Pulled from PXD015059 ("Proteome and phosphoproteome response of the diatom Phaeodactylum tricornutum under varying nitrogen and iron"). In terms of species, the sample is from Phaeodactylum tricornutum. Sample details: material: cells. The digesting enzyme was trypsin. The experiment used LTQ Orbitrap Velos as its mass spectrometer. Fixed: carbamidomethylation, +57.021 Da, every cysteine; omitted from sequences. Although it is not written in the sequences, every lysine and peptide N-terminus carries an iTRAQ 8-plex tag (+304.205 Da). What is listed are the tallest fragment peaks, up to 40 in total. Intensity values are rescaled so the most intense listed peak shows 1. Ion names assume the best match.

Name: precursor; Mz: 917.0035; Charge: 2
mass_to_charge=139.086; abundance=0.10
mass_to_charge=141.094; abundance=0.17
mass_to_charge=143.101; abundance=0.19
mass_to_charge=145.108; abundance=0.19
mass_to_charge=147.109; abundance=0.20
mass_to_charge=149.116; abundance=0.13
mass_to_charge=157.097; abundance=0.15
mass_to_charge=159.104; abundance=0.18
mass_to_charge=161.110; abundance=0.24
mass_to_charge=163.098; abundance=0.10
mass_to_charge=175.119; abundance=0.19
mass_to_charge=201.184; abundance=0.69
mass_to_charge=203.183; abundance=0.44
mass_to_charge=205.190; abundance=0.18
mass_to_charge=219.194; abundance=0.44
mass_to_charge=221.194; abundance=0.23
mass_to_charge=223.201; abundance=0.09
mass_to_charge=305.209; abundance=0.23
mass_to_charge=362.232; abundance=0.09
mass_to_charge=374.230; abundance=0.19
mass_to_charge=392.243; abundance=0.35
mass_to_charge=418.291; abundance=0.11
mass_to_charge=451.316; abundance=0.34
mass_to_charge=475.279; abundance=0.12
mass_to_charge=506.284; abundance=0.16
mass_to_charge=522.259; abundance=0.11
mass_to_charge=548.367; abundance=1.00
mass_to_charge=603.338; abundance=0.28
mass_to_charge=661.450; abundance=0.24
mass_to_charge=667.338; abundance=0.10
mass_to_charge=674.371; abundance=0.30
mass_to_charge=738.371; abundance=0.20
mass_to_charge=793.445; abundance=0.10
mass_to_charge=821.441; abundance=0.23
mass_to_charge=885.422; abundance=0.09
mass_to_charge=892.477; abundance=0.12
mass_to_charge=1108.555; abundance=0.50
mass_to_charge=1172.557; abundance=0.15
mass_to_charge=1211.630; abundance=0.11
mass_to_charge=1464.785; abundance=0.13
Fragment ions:
y1 451.316
y2 548.367
y3 661.450
b1 392.243
b3 667.338
b4 738.371
b8 1172.557
b2-CH4SO 475.279
b3-CH4SO 603.338
b4-CH4SO 674.371
b5-CH4SO 821.441
b6-CH4SO 892.477
b8-CH4SO 1108.555
intact tag 305.209
Top candidate: SM(ox)QAFATDLPK, 99%
Chemical formula: C67[13C]14H133N19[15N]2O24S
Calculated monoisotopic mass: 1831.9963 Da
Mass error: -2.1 ppm
Share of listed intensity explained: 45%
Cleavages seen: 6 of 10
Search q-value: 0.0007
From protein: Protochlorophyllide reductase (PTTT1_LOCUS5178, A0A8J9X1D2)
Protein positions: 156-166
Precursor neutral mass: 1831.992 Da